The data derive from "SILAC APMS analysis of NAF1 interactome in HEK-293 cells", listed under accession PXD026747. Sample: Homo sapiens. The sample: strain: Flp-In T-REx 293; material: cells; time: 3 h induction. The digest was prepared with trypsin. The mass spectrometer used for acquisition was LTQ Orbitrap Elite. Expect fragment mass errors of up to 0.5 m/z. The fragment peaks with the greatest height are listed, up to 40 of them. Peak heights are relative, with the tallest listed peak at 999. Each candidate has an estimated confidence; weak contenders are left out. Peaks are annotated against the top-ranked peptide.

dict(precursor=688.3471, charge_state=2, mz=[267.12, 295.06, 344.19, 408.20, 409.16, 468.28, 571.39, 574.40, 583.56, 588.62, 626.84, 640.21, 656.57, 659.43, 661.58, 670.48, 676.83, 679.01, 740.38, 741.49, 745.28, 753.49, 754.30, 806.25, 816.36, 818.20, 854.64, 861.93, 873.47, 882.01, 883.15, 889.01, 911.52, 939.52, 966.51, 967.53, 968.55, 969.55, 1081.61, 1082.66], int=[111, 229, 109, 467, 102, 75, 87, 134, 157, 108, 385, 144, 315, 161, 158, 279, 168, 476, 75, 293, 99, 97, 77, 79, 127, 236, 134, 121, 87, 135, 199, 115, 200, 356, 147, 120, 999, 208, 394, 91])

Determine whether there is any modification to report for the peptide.
Yes, it has oxidation on M1 and a SILAC label on K12.

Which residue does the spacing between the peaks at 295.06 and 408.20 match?
The match is leucine or isoleucine (L/I): gap 113.14, residue mass 113.08.

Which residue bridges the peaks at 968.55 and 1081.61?
The gap amounts to 113.06; the matching residue is leucine or isoleucine (L/I) at residue mass 113.08.

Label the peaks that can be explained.
468.28 = y(4); 741.49 = y(6) +SW; 854.64 = y(7) +L; 911.52 = y(8) +G; 968.55 = y(9) +G; 1081.61 = y(10) +I; 295.06 = b(2) +M[Oxidation]F; 408.20 = b(3) +I; 267.12 = a(2); 679.01 = parent-H2O 2+; 409.16 = b(3) M+1; 969.55 = y(9) M+1; 1082.66 = y(10) M+1

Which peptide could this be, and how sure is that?
M[Oxidation]FIGGLSWDTTK[Label:2H(4)]
Confidence: confident

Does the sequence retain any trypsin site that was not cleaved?
There are none.

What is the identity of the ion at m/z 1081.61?
Assignment for m/z 1081.61: y(10), i.e. the last 10 residues (IGGLSWDTTK), charge 1+.